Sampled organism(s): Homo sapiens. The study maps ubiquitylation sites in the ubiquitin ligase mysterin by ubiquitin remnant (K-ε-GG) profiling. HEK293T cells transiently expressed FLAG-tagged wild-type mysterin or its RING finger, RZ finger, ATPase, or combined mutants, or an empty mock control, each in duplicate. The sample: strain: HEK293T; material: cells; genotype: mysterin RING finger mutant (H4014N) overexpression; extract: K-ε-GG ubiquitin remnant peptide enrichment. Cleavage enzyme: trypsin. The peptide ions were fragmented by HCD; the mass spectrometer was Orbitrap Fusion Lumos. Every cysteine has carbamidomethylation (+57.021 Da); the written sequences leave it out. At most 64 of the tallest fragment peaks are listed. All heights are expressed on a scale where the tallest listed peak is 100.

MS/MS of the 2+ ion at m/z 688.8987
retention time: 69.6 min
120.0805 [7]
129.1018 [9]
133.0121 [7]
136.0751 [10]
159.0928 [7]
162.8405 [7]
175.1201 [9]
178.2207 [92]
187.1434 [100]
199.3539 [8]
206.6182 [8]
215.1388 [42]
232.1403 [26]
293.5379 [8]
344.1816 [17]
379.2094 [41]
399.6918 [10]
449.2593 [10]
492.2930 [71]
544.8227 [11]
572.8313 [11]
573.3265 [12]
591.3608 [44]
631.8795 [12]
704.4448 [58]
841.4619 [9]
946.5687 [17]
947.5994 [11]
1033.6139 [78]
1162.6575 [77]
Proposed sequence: TLESK[GG]LVLFGR
Assignment confidence: 99%
PTMs: a diglycine remnant of ubiquitin on K5; Chemical formula: C62H105N17O18; Calculated monoisotopic mass: 1375.7823 Da; Intensity explained: 71%; Bond coverage: 8 of 10; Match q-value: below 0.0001; Taxon: Homo sapiens; Precursor neutral mass: 1375.783 Da
Fragment assignments: {"120.0805": "imm(F)", "175.1201": "y1", "187.1434": "a2", "215.1388": "b2", "232.1403": "y2", "344.1816": "b3", "379.2094": "y3", "492.2930": "y4", "572.8313": "y9-H2O++", "573.3265": "b9++", "591.3608": "y5", "704.4448": "y6", "1033.6139": "y8", "1162.6575": "y9"}